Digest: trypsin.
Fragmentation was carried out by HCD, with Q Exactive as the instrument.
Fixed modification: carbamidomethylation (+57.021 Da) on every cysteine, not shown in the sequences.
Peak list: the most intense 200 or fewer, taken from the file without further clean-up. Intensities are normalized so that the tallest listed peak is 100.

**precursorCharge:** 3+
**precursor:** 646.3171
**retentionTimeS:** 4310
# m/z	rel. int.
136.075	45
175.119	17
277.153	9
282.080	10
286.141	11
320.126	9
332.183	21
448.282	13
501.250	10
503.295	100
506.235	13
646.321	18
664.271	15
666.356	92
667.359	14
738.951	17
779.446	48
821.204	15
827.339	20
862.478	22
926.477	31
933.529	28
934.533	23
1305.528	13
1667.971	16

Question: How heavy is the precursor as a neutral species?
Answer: Applying (m/z − 1.00728) × 3 yields 1935.929 Da.

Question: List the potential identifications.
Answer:
- IGDFACYIAM[Oxidation]LYGLSAR (prob. 99%)

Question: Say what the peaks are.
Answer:
- imm(Y), 136.075
- y1, 175.119
- internal-YI, 277.153
- b3, 286.141
- internal-GDF, 320.126
- y5, 503.295
- b6, 664.271
- y6, 666.356
- y6 isotope, 667.359
- y7, 779.446
- b7, 827.339
- y8-CH4SO, 862.478
- y8, 926.477

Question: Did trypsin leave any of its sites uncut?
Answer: The peptide contains none.

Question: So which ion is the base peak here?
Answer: m/z 503.295 is y5: the last 5 residues (GLSAR), charge 1+.

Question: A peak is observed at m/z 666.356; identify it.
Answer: For m/z 666.356, the assignment is y6: the last 6 residues (YGLSAR), charge 1+.